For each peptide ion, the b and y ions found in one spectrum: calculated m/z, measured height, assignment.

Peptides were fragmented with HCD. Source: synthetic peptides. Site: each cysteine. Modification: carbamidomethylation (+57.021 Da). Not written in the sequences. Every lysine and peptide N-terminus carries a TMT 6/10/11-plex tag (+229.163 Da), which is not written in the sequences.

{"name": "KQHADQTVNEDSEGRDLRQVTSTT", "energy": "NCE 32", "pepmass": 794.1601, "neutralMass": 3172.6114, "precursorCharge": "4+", "ms2": [[120.07, 3, "y1"], [221.11, 4, "y2"], [294.22, 8, "b1++"], [358.25, 10, "b2++"], [426.78, 28, "b3++"], [462.29, 22, "b4++"], [519.81, 63, "b5++"], [583.84, 10, "b6++"], [617.33, 44, "y11++"], [634.36, 15, "b7++"], [683.90, 8, "b8++"], [718.70, 7, "b15+++"], [725.37, 100, "y13++"], [740.92, 7, "b9++"], [757.05, 76, "b16+++"], [782.88, 24, "y14++"], [792.42, 4, "y7"], [805.44, 17, "b10++"], [820.38, 7, "y22+++"], [862.95, 57, "b11++"], [904.42, 6, "y16++"], [905.51, 29, "y8"], [970.99, 9, "b13++"], [1004.48, 8, "y18++"], [1068.51, 22, "y19++"], [1126.03, 12, "y20++"], [1161.54, 17, "y21++"], [1230.07, 4, "y22++"]]}

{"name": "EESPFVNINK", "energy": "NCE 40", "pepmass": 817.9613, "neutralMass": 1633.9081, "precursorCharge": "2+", "ms2": [[359.21, 82, "b1"], [376.28, 69, "y1"], [488.26, 100, "b2"], [490.32, 58, "y2"], [575.29, 76, "b3"], [603.40, 23, "y3"], [638.86, 3, "y9++"], [672.34, 7, "b4"], [717.45, 36, "y4"], [816.51, 17, "y5"], [819.41, 57, "b5"], [918.48, 29, "b6"], [1032.52, 28, "b7"], [1060.64, 16, "y7"], [1145.60, 6, "b8"], [1147.67, 5, "y8"]]}

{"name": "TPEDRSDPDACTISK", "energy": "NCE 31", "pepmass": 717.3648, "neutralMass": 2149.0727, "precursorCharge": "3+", "ms2": [[331.22, 8, "b1"], [376.28, 3, "y1"], [414.72, 1, "b5++"], [463.31, 8, "y2"], [515.75, 100, "b7++"], [557.31, 4, "b3"], [560.80, 1, "y8++"], [576.39, 3, "y3"], [621.79, 26, "b9++"], [657.31, 1, "b10++"], [672.34, 5, "b4"], [677.44, 3, "y4"], [737.33, 1, "b11++"], [739.88, 6, "y11++"], [787.85, 2, "b12++"], [797.39, 5, "y12++"], [837.47, 2, "y5"], [844.39, 1, "b13++"], [908.51, 14, "y6"], [910.44, 10, "y14++"], [1030.50, 2, "b7"], [1120.59, 31, "y8"]]}

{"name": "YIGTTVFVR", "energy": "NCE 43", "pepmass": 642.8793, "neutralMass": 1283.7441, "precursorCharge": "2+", "ms2": [[175.12, 100, "y1"], [274.19, 9, "y2"], [393.23, 52, "b1"], [421.26, 9, "y3"], [506.32, 25, "b2"], [520.32, 6, "y4"], [563.34, 16, "b3"], [621.37, 15, "y5"], [664.39, 25, "b4"], [765.43, 47, "b5"], [779.44, 17, "y7"], [864.50, 21, "b6"], [892.53, 17, "y8"], [1011.57, 10, "b7"]]}

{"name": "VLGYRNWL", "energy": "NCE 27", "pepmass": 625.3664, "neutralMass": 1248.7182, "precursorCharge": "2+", "ms2": [[132.10, 5, "y1"], [318.18, 13, "y2"], [329.24, 100, "b1"], [409.76, 58, "b5++"], [432.22, 5, "y3"], [442.32, 38, "b2"], [466.78, 44, "b6++"], [499.34, 13, "b3"], [559.82, 72, "b7++"], [662.41, 17, "b4"], [808.41, 32, "y6"], [818.51, 6, "b5"], [921.49, 63, "y7"]]}

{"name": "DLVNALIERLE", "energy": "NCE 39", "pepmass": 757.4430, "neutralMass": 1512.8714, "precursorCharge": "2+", "ms2": [[148.06, 5, "y1"], [261.14, 13, "y2"], [345.20, 100, "b1"], [417.25, 45, "y3"], [458.28, 57, "b2"], [546.29, 11, "y4"], [557.35, 41, "b3"], [627.37, 70, "b9++"], [659.37, 11, "y5"], [671.39, 55, "b4"], [683.92, 12, "b10++"], [742.43, 95, "b5"], [772.46, 13, "y6"], [843.49, 17, "y7"], [855.51, 75, "b6"], [957.54, 37, "y8"], [968.60, 18, "b7"], [1056.60, 27, "y9"], [1097.64, 13, "b8"], [1169.69, 57, "y10"]]}

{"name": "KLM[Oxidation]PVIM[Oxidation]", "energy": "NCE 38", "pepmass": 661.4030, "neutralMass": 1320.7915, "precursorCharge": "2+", "ms2": [[166.05, 31, "y1"], [279.14, 31, "y2"], [472.80, 15, "b4++"], [475.26, 14, "y4"], [522.34, 100, "b5++"], [578.88, 32, "b6++"], [587.43, 20, "b1"], [700.51, 17, "b2"], [847.55, 13, "b3"], [1043.67, 4, "b5"]]}

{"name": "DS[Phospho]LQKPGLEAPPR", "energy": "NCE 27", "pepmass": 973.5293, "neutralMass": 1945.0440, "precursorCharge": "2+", "ms2": [[175.12, 4, "y1"], [272.17, 5, "y2"], [345.20, 54, "b1"], [369.22, 52, "y3"], [440.26, 73, "y4"], [512.20, 15, "b2"], [569.30, 6, "y5"], [597.36, 3, "y9++"], [717.94, 15, "y11++"], [739.41, 3, "y7"], [753.34, 17, "b4"], [789.42, 4, "b10++"], [801.43, 90, "y12++"], [836.46, 100, "y8"], [886.47, 5, "b12++"], [1110.60, 32, "b5"], [1193.72, 10, "y9"], [1321.78, 4, "y10"], [1434.86, 9, "y11"], [1506.80, 5, "b9"], [1577.83, 5, "b10"], [1601.86, 6, "y12"]]}